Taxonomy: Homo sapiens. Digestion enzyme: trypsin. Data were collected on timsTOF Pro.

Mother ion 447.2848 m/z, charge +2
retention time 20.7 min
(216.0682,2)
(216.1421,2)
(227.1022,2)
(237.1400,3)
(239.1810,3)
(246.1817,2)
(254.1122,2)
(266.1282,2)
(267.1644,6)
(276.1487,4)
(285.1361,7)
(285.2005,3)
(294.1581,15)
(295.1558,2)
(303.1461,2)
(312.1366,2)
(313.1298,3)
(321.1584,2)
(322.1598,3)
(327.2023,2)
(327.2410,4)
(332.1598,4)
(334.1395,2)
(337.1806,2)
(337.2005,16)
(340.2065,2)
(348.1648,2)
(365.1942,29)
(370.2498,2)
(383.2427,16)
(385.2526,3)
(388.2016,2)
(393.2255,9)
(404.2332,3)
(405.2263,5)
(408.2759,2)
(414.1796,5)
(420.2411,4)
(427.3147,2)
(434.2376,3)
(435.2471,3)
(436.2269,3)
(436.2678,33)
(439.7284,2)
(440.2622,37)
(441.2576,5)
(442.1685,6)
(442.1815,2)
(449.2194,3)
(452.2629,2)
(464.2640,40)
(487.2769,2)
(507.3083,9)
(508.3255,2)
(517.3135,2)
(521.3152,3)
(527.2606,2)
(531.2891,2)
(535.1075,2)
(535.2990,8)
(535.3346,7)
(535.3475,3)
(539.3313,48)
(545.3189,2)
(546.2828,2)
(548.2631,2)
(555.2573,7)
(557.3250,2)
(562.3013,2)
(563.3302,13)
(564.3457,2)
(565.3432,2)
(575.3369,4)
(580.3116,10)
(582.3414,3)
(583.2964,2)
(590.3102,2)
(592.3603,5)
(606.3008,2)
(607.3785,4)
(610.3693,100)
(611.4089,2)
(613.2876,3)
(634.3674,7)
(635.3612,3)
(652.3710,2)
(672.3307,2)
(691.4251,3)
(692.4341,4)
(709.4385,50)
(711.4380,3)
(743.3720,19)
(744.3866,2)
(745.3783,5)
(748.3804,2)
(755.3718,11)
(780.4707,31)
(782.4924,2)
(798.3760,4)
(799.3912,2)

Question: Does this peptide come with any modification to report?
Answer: The answer is no.

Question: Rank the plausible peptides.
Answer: LAVAVGHVK - 99%

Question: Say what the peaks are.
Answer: 246.18 = y2+ +VK, 383.24 = y3+ +H, 440.26 = y4+ +G, 539.33 = y5+ +V, 610.37 = y6+ +A, 709.44 = y7+ +V, 780.47 = y8+ +A, 294.16 = internal VGH, 327.20 = internal VAVG, 365.19 = internal AVGH, 393.23 = internal VGHV

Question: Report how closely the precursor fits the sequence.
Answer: Calculated m/z 447.2820 implies an error of +6.3 ppm.

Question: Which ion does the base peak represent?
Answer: m/z 610.3693 = y6+; the last 6 residues (AVGHVK), charge 1+.

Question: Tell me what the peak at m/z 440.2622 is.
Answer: You are looking at y4+ at m/z 440.2622, which corresponds to the last 4 residues (GHVK), charge 1+.

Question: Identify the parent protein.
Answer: Large ribosomal subunit protein uL1 (RPL10A, P62906), residues 165 to 173.